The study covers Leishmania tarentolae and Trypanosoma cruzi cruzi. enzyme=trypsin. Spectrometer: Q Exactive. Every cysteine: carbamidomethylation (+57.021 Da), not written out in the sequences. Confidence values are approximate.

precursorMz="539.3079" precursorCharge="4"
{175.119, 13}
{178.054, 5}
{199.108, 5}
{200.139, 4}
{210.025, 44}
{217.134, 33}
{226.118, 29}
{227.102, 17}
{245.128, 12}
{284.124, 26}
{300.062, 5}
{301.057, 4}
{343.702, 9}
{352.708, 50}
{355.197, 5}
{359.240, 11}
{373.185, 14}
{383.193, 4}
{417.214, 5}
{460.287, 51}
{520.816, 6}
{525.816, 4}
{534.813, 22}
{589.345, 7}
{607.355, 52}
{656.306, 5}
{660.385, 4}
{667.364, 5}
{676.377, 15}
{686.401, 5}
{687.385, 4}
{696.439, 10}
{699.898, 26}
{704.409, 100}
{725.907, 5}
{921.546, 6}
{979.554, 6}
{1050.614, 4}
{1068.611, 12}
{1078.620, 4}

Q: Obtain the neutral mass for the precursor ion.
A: By the relation M = (m/z − 1.00728) × 4, M is 2153.202 Da.

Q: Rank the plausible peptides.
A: {"AKKGPLTPQFPEGVPFTAIR": "confident, 99%"}

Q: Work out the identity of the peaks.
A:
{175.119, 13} y1+
{178.054, 5} none
{199.108, 5} int(TP)
{200.139, 4} b2+
{210.025, 44} none
{217.134, 33} int(FP-CO)
{226.118, 29} int(PQ)
{227.102, 17} int(PE)
{245.128, 12} int(FP)
{284.124, 26} int(PEG)
{300.062, 5} none
{301.057, 4} none
{343.702, 9} y6-H2O++
{352.708, 50} y6++
{355.197, 5} none
{359.240, 11} y3+
{373.185, 14} int(PQF)
{383.193, 4} int(PEGV)
{417.214, 5} int(PFTA)
{460.287, 51} y4+
{520.816, 6} none
{525.816, 4} none
{534.813, 22} b10++
{589.345, 7} y5-H2O+
{607.355, 52} y5+
{656.306, 5} int(PQFPEG)
{660.385, 4} none
{667.364, 5} b13-H2O++
{676.377, 15} b13++
{686.401, 5} y6-H2O+
{687.385, 4} y6-NH3+
{696.439, 10} b7+
{699.898, 26} none
{704.409, 100} y6+
{725.907, 5} b14++
{921.546, 6} b9+
{979.554, 6} none
{1050.614, 4} b10-H2O+
{1068.611, 12} b10+
{1078.620, 4} none

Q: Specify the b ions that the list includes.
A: b2, b7, b9, b10, b13 and b14.

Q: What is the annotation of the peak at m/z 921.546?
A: The peak at m/z 921.546 is assigned to b9+, which represents the first 9 residues (AKKGPLTPQ), charge 1+.

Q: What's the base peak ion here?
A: That peak, m/z 704.409, is y6+: the last 6 residues (PFTAIR), charge 1+.

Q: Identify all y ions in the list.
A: y1, y3, y4, y5 and y6.